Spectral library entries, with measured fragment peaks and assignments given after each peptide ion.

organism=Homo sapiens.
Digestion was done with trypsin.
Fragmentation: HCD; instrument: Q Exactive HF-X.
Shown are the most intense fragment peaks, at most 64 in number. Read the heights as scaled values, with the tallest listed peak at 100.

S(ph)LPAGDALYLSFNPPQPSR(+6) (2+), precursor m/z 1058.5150
226.119, 9% = PQ internal
241.082, 4%
277.172, 3%
280.165, 18% = b3-H3PO4
281.115, 13%
295.141, 4%
300.366, 9%
341.147, 28% = PAGD internal
351.202, 9% = b4-H3PO4
365.223, 24% = y3
365.268, 4%
375.245, 12%
408.225, 8% = b5-H3PO4
412.183, 8% = PAGDA internal
444.056, 3%
455.201, 4%
474.314, 5%
497.272, 3%
505.236, 4%
523.252, 12% = b6-H3PO4
525.266, 15% = PAGDAL internal
579.292, 5%
590.334, 8% = y5
594.288, 21% = b7-H3PO4
660.343, 6%
672.311, 6%
679.373, 5%
687.389, 100% = y6
688.409, 17%
689.345, 6%
707.375, 18% = b8-H3PO4
708.391, 7%
714.774, 4%
770.789, 4%
801.425, 20% = y7
804.427, 4%
864.429, 11%
870.446, 16% = b9-H3PO4
896.386, 11%
896.712, 7%
902.410, 4%
918.479, 11% = y17²⁺
948.510, 20% = y8
949.501, 6%
983.530, 7% = b10-H3PO4
984.520, 4%
1009.496, 6%
1010.033, 7%
1020.509, 6%
1035.536, 49% = y9
1052.526, 4%
1148.619, 46% = y10
1216.613, 5%
1311.682, 54% = y11
1424.774, 18% = y12
1495.799, 12% = y13
1667.845, 14% = y15
1738.887, 10% = y16
1836.911, 5%
Probability: 0.99

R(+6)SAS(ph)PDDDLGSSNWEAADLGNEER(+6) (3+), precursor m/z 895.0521
202.083, 4% = SN internal
273.135, 4% = NW-CO internal
301.131, 5% = NW internal
310.182, 14% = y2
316.130, 7% = WE internal
321.198, 5% = b3
387.162, 4%
390.220, 31% = b4-H3PO4
430.171, 4% = NWE internal
439.225, 5% = y3
488.196, 5% = b4
501.731, 4% = b10-H3PO4²⁺
545.250, 4% = b11-H3PO4²⁺
550.723, 5% = b10²⁺
553.270, 10% = y4
586.767, 5%
610.290, 60% = y5
700.283, 9% = b6
717.335, 8% = b7-H3PO4
723.375, 55% = y6
730.315, 4%
738.827, 10% = b14-H3PO4²⁺
779.299, 6% = b14-NH3²⁺
786.336, 4%
787.816, 13% = b14²⁺
794.847, 7%
803.352, 6% = b15-H3PO4²⁺
815.306, 10% = b7
821.362, 4%
830.350, 5%
832.357, 14% = b8-H3PO4
838.403, 54% = y7
838.863, 4% = b16-H3PO4²⁺
843.827, 7% = b15-NH3²⁺
856.719, 11%
862.091, 4%
862.434, 13%
862.758, 7%
889.373, 6% = prec-NH3³⁺
909.440, 68% = y8
930.330, 28% = b8
945.441, 11% = b9-H3PO4
980.476, 100% = y9
1002.462, 8% = b10-H3PO4
1015.428, 4% = a9
1043.415, 23% = b9
1089.477, 5%
1091.505, 11% = y10-H2O
1100.443, 15% = b10
1109.519, 61% = y10
1169.465, 11% = b11-H2O
1187.478, 6% = b11
1238.487, 7%
1256.489, 8% = b12-H2O
1274.518, 4% = b12
1290.572, 12% = b13-H3PO4
1291.558, 6%
1295.603, 19% = y11
1370.536, 6% = b13-H2O
1388.546, 30% = b13
1409.608, 6%
1410.630, 4%
1496.660, 4% = y13
1574.615, 6% = b14
Probability: 0.95

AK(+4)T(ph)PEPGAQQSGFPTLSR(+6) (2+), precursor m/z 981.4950
204.165, 25% = b2
227.104, 7% = PE internal
252.176, 8%
266.115, 7%
268.171, 8% = y2
278.192, 17%
287.202, 11% = b3-H3PO4
310.141, 18%
337.185, 8%
385.177, 12% = b3
513.298, 20% = b5-H3PO4
579.357, 29% = y5
611.276, 16% = b5
676.359, 72% = y13²⁺
741.814, 8%
774.382, 15%
780.397, 7% = y15-H2O²⁺
783.448, 11% = y7
789.403, 24% = y15²⁺
822.416, 8%
830.927, 36% = y16-H3PO4²⁺
839.876, 6%
840.385, 9%
870.480, 15% = y8
883.408, 9%
884.400, 10%
884.742, 6%
911.113, 10%
911.430, 8%
911.755, 7%
916.400, 12%
916.764, 15%
917.093, 83%
917.422, 58%
917.748, 32%
923.102, 15%
923.432, 18%
923.911, 22%
924.397, 20%
932.510, 42% = prec-H3PO4²⁺
933.024, 31%
933.438, 15%
933.926, 6%
941.513, 6%
943.749, 9%
944.088, 6%
944.420, 12%
944.952, 6%
949.419, 8%
949.752, 38%
950.083, 30%
950.412, 16%
972.473, 7%
973.000, 10%
973.442, 6%
998.544, 15% = y9
1055.483, 7%
1126.608, 11% = y10
1351.710, 100% = y13
1385.633, 7%
1425.588, 6%
1482.627, 10%
1577.808, 51% = y15
1660.852, 12% = y16-H3PO4
Probability: 0.99

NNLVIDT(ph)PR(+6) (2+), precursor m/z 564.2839
200.140, 4% = NL-CO internal
201.099, 7% = a2
201.122, 2%
211.083, 3% = b2-H2O
212.067, 26% = b2-NH3
213.160, 2% = LV internal
228.135, 2% = NL internal
229.066, 2%
229.094, 76% = b2
233.166, 2%
260.182, 2% = y2-H2O
261.165, 3% = y2-NH3
277.189, 5%
278.192, 100% = y2
279.145, 1%
280.130, 5%
282.182, 2%
283.141, 3%
292.166, 3%
297.156, 8%
300.370, 2%
307.141, 3%
308.125, 7%
311.169, 3%
314.183, 4% = a3
324.168, 4% = b3-H2O
325.151, 13% = b3-NH3
327.202, 1% = NLV internal
337.190, 1%
342.178, 45% = b3
350.113, 3%
361.231, 9% = y3-H3PO4
378.216, 4%
379.201, 4%
396.225, 9%
408.974, 1%
424.221, 3% = b4-NH3
441.247, 3% = b4
459.212, 5%
476.256, 10% = y4-H3PO4
504.252, 4%
515.286, 1%
574.233, 9% = y4
588.336, 2%
589.342, 37% = y5-H3PO4
607.350, 4%
617.336, 3%
658.677, 1%
669.314, 1% = y5-H2O
670.411, 1%
687.316, 37% = y5
688.416, 41% = y6-H3PO4
697.302, 1%
706.419, 4%
786.386, 27% = y6
797.380, 1%
801.495, 19% = y7-H3PO4
819.505, 3%
826.431, 3%
899.469, 10% = y7
915.512, 2%
925.516, 2%
939.513, 2%
1023.497, 1%
Probability: 0.99